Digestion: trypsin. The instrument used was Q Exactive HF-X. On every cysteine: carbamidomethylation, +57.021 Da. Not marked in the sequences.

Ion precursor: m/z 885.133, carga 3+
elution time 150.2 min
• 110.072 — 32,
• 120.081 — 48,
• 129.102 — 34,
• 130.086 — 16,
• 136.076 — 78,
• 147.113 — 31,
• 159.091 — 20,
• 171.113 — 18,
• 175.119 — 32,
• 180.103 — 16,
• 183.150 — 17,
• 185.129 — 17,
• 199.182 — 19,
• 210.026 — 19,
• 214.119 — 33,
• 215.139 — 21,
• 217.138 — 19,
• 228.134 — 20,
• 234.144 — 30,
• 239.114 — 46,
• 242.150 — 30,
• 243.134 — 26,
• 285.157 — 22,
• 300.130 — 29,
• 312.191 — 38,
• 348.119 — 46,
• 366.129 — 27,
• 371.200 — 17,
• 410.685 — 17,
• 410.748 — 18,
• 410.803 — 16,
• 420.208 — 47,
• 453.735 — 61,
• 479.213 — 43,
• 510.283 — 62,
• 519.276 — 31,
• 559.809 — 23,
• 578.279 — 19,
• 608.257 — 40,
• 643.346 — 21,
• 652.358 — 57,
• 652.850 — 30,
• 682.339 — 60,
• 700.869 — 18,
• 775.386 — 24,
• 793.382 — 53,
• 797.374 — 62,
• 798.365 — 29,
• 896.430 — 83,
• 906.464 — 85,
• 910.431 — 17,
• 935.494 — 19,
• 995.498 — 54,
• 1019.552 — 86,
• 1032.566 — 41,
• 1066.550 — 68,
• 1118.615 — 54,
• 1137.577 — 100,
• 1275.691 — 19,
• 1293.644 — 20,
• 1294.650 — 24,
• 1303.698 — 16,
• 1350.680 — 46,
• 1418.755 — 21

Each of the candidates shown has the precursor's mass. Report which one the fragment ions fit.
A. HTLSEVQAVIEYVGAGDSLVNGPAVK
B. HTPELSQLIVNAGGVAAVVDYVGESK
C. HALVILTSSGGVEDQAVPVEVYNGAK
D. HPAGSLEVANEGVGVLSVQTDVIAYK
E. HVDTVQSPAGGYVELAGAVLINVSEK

HTPELSQLIVNAGGVAAVVDYVGESK (B).

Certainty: confident, 99%
Fragment ions:
y11+	1137.58
b9+	1019.55
b8+	906.46
y8+	896.43
imm. Y	136.08
y10+	1066.55
y7+	797.37
b9++	510.28
b8++	453.74
y6+	682.34
b12++	652.36
y9+	995.50
b10+	1118.62
b7+	793.38
y4+	420.21
b2+	239.11
y14+	1350.68
y1-H2O+	129.10
VN internal	214.12
imm. H	110.07
y5+	519.28
y1+	147.11
QL internal	242.15
y2+	234.14
NAGG internal	300.13
EL internal	243.13
b7-H2O+	775.39
y13+ iso1	1294.65
b10++	559.81
VNA internal	285.16
b12-H2O++	643.35
EL-CO internal	215.14
y13+	1293.64
GVA internal	228.13
VA internal	171.11
b14-NH3++	700.87
b12+	1303.70
y1-NH3+	130.09